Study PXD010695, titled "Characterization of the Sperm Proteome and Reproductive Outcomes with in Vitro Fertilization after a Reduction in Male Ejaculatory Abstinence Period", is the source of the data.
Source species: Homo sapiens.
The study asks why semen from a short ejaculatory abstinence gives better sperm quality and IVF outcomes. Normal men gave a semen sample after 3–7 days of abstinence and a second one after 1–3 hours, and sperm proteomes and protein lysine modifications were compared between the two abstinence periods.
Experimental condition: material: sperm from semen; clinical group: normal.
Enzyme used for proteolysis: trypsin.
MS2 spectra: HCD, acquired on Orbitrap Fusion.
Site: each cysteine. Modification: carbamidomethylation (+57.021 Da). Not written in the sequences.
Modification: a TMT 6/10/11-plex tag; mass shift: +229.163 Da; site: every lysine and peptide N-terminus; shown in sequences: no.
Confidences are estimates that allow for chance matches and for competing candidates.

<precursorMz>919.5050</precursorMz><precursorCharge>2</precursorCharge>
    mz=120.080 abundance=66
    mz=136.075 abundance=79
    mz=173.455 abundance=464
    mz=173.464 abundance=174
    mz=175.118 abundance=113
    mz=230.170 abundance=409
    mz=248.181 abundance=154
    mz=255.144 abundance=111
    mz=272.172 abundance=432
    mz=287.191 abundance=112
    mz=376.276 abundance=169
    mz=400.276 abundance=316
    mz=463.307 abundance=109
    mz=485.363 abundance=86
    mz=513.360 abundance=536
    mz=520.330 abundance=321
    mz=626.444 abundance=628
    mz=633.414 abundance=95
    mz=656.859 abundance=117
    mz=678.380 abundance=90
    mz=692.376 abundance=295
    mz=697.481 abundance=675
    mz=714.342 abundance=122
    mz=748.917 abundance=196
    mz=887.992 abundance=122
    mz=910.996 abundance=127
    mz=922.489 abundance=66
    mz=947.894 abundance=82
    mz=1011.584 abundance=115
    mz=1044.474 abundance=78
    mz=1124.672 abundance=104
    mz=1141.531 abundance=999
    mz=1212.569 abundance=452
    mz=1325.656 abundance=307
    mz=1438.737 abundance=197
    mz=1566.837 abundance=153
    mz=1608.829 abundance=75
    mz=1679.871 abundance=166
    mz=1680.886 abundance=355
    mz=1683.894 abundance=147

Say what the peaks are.
175.118: y1; 272.172: y2; 714.342: y6; 1044.474: y9; 1141.531: y10; 1212.569: y11; 1325.656: y12; 1438.737: y13; 287.191: b1; 400.276: b2; 513.360: b3; 626.444: b4; 697.481: b5; 1011.584: b8; 1124.672: b9; 1566.837: b13; 255.144: y2-NH3; 485.363: a3; 910.996: prec-NH3 2+; 230.170: cleaved tag

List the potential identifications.
GLLLAPGCLPSEEPR (secure)

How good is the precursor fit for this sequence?
Error -0.9 ppm vs. calculated m/z 919.5058.

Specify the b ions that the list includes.
b1, b2, b3, b4, b5, b8, b9 and b13.